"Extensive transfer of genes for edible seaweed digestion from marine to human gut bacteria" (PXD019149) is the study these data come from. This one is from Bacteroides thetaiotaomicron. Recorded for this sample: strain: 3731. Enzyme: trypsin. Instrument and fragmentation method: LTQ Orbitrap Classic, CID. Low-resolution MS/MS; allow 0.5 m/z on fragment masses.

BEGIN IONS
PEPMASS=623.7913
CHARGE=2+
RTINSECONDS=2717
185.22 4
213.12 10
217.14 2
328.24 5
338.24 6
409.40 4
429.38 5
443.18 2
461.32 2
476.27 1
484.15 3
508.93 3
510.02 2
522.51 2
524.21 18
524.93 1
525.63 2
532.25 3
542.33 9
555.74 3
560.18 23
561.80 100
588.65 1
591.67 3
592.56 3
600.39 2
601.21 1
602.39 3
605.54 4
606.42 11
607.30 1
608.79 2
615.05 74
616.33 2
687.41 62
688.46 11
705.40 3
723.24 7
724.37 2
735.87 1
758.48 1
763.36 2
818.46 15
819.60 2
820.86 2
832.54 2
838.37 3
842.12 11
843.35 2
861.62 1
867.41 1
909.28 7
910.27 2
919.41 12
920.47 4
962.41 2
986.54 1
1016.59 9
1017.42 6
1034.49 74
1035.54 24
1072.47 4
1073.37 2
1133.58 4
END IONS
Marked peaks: 338.24 -> y2 +YR, 409.40 -> y3 +A, 524.21 -> y4 +D, 687.41 -> y5 +Y, 818.46 -> y6 +M, 919.41 -> y7 +T, 1034.49 -> y8 +D, 1133.58 -> y9 +V, 213.12 -> b2 +IV, 328.24 -> b3 +D, 429.38 -> b4 +T, 560.18 -> b5 +M, 723.24 -> b6 +Y, 838.37 -> b7 +D, 909.28 -> b8 +A, 1072.47 -> b9 +Y, 1016.59 -> y8-H2O, 508.93 -> y8-H2O^2, 542.33 -> b5-H2O, 705.40 -> b6-H2O, 185.22 -> a2, 532.25 -> a5, 615.05 -> precursor-H2O^2, 688.46 -> y5 iso1, 724.37 -> b6 iso1, 819.60 -> y6 iso1, 910.27 -> b8 iso1, 920.47 -> y7 iso1, 1035.54 -> y8 iso1, 1073.37 -> b9 iso1
Sequence: IVDTMYDAYR
Confidence: 99%
Elemental formula: C55H83N13O18S; Monoisotopic mass: 1245.5700 Da; Precursor mass error: -1.5 ppm; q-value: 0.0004; Observed mass: 1245.568 Da; Order not shown by the fragments: none